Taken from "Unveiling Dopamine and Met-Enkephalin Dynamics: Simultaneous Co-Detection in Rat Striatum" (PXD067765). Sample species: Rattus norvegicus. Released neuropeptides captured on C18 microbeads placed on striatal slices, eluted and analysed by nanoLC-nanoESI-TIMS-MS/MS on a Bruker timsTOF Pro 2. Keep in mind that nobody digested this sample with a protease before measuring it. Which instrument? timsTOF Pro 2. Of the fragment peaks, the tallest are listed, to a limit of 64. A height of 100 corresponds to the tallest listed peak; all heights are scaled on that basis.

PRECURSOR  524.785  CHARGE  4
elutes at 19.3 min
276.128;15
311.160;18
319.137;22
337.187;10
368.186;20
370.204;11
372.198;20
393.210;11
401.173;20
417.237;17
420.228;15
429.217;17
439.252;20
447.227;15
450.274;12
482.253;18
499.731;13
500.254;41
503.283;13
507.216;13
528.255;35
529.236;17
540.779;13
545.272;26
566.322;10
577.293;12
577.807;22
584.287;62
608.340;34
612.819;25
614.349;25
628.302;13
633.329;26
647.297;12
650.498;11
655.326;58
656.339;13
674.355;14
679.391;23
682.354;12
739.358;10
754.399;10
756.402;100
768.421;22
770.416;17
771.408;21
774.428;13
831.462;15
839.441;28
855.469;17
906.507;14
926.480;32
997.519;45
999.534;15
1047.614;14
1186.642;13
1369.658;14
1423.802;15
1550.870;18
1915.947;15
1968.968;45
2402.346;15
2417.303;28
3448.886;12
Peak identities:
319.137	y2
447.227	y3
584.287	y4
655.326	y5
768.421	y6
839.441	y7
420.228	y7^2+
926.480	y8
997.519	y9
577.293	y11^2+
612.819	y12^2+
1550.870	y15
674.355	b6
429.217	y3-H2O
831.462	y16-NH3^2+
401.173	b4-NH3
528.255	b5-H2O
529.236	b5-NH3
656.339	b6-H2O
756.402	b7-NH3
855.469	b8-NH3
1423.802	b15-H2O
276.128	internal-FQ
450.274	internal-LAHK
500.254	internal-AHKY
Rank 1: QAAFQKVVAGVASALAHKYH (0.99)
Mods: none
Formula: C96H150N28O25
Share of listed intensity explained: 51%
Precursor neutral mass: 2095.111 Da
Order taken from the database: Q1-Q5, G10-V11, Y19-H20